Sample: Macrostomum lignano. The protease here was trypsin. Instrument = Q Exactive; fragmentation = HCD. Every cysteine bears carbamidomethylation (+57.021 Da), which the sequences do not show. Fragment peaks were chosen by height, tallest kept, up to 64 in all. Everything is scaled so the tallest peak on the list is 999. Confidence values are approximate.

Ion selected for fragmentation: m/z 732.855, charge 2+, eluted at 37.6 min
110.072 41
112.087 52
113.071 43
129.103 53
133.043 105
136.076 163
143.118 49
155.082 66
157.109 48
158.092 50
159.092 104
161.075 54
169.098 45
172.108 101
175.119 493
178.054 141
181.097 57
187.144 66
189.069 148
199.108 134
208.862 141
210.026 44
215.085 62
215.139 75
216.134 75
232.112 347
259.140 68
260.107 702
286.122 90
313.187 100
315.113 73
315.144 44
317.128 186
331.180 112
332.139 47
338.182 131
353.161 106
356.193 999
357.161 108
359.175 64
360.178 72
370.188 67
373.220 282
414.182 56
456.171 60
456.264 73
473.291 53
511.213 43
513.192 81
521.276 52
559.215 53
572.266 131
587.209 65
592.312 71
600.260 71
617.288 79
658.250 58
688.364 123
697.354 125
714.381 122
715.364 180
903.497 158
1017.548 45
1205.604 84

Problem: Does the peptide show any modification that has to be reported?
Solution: No, none to report.

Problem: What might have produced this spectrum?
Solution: CVGMNPTIATCLK - 99%

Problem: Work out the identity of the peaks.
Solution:
b2	260.107
a2	232.112
b3	317.128
y8	903.497
y6-NH3	688.364
a1	133.043
y11	1205.604
y5	592.312
y1-H2O	129.103
y4	521.276
y9	1017.548

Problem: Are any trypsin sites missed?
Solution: Count: 0.

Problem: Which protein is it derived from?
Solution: EF-hand domain-containing protein (BOX15_Mlig029894g3, A0A267GMP6), residues 88 to 100 (not unique: other genes encoding it, 3).

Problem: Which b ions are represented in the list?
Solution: b2 and b3.

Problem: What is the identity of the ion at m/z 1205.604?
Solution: Peak m/z 1205.604 -> y11: the last 11 residues (GMNPTIATCLK), charge 1+.